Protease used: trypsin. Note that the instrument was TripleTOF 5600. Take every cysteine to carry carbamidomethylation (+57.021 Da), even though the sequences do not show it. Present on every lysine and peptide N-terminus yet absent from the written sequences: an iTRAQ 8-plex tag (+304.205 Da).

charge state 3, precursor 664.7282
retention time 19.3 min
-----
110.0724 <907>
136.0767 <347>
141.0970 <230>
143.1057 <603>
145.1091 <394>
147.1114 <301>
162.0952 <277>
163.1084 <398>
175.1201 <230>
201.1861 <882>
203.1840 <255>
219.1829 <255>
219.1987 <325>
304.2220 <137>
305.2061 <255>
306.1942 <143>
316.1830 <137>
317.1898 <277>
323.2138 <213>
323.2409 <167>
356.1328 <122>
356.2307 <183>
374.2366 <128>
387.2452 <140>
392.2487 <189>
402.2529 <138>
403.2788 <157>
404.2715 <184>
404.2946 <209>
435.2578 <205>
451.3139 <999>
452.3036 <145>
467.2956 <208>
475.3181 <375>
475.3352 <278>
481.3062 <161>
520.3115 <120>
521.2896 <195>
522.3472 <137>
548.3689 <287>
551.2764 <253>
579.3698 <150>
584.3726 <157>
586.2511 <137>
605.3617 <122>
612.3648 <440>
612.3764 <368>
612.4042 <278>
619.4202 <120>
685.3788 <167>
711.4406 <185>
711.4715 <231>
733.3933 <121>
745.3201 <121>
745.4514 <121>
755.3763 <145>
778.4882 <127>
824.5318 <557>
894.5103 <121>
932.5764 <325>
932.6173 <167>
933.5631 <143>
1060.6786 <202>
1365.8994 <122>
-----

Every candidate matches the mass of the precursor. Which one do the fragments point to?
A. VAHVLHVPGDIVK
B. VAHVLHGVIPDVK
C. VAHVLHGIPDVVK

Answer: A

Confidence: 99%
Fragment matches: imm. H (110.0724), b4++ (356.2307), y1+ (451.3139), b2+ (475.3181), b6++ (481.3062), b8++ (579.3698), a3+ (584.3726), b3+ (612.3764), b4+ (711.4406), y4+ (778.4882), b5+ (824.5318), y6+ (932.5764)